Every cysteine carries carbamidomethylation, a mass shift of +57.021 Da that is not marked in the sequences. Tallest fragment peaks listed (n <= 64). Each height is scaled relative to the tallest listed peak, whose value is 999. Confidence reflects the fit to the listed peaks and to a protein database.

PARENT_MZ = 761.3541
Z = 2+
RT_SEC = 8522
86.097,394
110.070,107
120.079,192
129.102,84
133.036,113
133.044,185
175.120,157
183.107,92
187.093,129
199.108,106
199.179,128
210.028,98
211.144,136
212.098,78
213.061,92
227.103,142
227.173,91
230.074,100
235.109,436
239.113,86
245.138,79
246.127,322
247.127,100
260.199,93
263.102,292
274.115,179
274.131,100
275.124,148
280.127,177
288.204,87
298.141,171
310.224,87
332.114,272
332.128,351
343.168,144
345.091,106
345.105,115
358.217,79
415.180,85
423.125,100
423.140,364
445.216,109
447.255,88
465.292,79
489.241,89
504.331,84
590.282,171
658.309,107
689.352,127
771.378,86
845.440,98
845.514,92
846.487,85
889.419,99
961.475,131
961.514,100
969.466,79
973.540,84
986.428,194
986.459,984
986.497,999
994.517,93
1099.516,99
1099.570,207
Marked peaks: 86.10 -> imm(L/I), 120.08 -> imm(F), 133.04 -> imm(C(cam)), 175.12 -> y1, 235.11 -> a2, 263.10 -> b2, 280.13 -> internal PEA-H2O, 298.14 -> internal PEA, 415.18 -> y3-NH3, 423.14 -> b3, 445.22 -> y8(2+), 489.24 -> y4, 590.28 -> y5, 689.35 -> y6, 889.42 -> y8, 969.47 -> y9-NH3, 986.46 -> y9, 1099.57 -> y10
Proposed peptide: DFCLPEAVTGPCR (prob. 99%)
Mods: only the fixed ones
Chemical formula: C64H100N18O21S2
Monoisotopic mass: 1520.6752 Da
Mass error: +12.1 ppm
Backbone bonds with an ion: 8 of 12
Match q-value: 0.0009
Protein match: Kunitz-type serine protease inhibitor isoform X1 (spint2.L, A0A1L8F8R8)
Protein positions: 118-130
Taxon: Xenopus laevis
Neutral mass: 1520.694 Da
Stretches of unproven order: D1-F2, E6-A7, G10-C12

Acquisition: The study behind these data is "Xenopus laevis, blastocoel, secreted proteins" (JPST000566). The sample derives from Xenopus laevis. Enzymatic digestion was performed using trypsin.